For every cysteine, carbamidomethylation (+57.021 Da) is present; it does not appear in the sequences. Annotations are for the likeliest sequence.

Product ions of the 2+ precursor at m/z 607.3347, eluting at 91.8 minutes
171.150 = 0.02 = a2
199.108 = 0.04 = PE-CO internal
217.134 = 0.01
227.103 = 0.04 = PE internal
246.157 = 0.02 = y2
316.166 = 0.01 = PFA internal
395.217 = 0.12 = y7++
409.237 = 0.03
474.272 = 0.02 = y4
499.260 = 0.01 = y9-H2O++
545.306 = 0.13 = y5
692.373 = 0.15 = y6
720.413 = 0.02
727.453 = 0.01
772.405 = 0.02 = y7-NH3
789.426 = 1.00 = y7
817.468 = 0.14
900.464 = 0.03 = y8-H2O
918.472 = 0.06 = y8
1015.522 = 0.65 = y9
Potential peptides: {"VVPEPFAVEAR": "high"}
Modified residues: none
Monoisotopic mass: 1212.6503 Da
Precursor mass error: +3.8 ppm
Matched intensity: 92%
Backbone bonds with an ion: 7 of 10
From protein: Nuclease and tudor domain-containing protein (BN1205_035920, B9PNS2)
Residues: 232-242
Species: Toxoplasma gondii
Neutral mass: 1212.655 Da
Residues whose order the peaks leave open: V8-E9, A10-R11

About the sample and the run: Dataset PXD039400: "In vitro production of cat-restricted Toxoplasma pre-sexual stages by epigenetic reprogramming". The study covers Homo sapiens and Toxoplasma gondii RH. Sample details: strain: RH AP2XII-1 mAID / AP2XI-2 mAID; material: infected human foreskin fibroblast cells; genotype: AP2XII-1 and AP2XI-2 conditional double knockdown (auxin-inducible degron); treatment: indole-3-acetic acid (AP2 depletion); time: 48 h; medium: DMEM with 10% fetal bovine serum. Enzyme: trypsin. Spectrometer: Q Exactive HF.